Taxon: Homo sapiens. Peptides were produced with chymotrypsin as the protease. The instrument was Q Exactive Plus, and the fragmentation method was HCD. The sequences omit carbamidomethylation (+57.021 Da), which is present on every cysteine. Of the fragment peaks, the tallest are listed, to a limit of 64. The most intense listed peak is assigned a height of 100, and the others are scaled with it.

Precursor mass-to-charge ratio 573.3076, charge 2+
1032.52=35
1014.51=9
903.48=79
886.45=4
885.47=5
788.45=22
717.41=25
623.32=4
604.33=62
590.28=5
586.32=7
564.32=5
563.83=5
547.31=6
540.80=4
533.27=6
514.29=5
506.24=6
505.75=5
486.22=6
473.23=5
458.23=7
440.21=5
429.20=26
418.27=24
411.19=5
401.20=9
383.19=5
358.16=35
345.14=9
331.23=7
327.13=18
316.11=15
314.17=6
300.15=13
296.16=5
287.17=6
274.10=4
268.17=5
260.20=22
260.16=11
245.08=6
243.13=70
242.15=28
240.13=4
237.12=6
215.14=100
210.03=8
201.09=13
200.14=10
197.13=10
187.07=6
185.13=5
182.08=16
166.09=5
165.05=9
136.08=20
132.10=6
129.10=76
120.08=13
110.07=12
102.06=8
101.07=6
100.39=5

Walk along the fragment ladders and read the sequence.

With a charge of 2+, the precursor at m/z 573.3076 amounts to 1144.601 Da as a neutral molecule.

From the C-terminus, the y series, with water plus one proton (19.018) as its origin:
y1 132.10: +113.08 = L/I
y2 260.20: +128.10 = K
y3 331.23: +71.03 = A
y4 418.27: +87.04 = S
y5 547.31: +129.04 = E
y6 604.33: +57.02 = G
y7 717.41: +113.08 = L/I
y8 788.45: +71.04 = A
y9 903.48: +115.03 = D
y10 1032.52: +129.04 = E
End of the y ladder to MH+: 113.09 = L/I

b series (read from the N-terminus; start 1.007, a proton):
b2 243.13: +242.12 = a gap that may be E + L/I, or K + N (this step gives no order)
b3 358.16: +115.03 = D
b4 429.20: +71.04 = A
b? 1014.51: +585.31 = residues not identified by this step
From the end of the b ladder to the whole peptide (MH+, less water): 113.09 = L/I

IEDAIGESAKL, calculated mass 1144.598 Da, is the peptide that was matched. Telling L from I takes more than these masses.

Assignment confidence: very high
Assignments: immonium E = 102.06, y1 = 132.10, AI internal = 185.13, DA internal = 187.07, AK internal = 200.14, a2 = 215.14, AIG internal = 242.15, b2 = 243.13, ED internal = 245.08, y2 = 260.20, GES internal = 274.10, SAK internal = 287.17, DAI internal = 300.15, EDA internal = 316.11, y3 = 331.23, GESA internal = 345.14, b3 = 358.16, a4 = 401.20, b4-H2O = 411.19, y4 = 418.27, b4 = 429.20, y5 = 547.31, y6-H2O = 586.32, y6 = 604.33, y7 = 717.41, y8 = 788.45, y9-H2O = 885.47, y9-NH3 = 886.45, y9 = 903.48, b10 = 1014.51, y10 = 1032.52